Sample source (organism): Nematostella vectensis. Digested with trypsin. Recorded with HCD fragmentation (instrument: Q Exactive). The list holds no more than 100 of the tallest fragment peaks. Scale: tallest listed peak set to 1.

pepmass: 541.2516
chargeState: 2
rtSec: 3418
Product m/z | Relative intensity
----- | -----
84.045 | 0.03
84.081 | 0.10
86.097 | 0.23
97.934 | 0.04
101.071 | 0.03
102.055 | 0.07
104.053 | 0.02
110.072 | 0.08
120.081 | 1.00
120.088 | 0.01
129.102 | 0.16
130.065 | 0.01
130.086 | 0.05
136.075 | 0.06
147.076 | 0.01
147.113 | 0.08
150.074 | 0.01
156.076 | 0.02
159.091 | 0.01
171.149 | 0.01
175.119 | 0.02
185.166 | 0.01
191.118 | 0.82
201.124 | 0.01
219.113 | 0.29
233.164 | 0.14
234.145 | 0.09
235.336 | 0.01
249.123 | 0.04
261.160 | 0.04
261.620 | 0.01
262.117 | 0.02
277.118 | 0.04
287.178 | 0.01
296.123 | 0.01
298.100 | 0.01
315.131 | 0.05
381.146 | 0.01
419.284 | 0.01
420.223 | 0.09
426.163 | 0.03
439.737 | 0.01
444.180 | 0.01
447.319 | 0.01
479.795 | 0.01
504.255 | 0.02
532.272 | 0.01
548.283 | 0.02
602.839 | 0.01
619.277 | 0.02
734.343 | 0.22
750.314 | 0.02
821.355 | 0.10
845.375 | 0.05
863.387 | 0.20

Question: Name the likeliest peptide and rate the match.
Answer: AFEGEQWSK [99%]

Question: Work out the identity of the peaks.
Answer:
120.08: immonium F
191.12: a2
219.11: b2
734.34: y6
863.39: y7
129.10: y1-H2O
84.08: immonium K-NH3
234.15: y2
420.22: y3
147.11: y1
102.06: immonium E
845.38: y7-H2O
315.13: int. GEQ
130.09: y1-NH3
277.12: int. FE
249.12: int. FE-CO
101.07: immonium Q
84.05: immonium E-H2O
548.28: y4
159.09: immonium W

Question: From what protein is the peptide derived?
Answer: Uncharacterized protein (NEMVEDRAFT_v1g205348, A7S1H5), residues 33 to 41.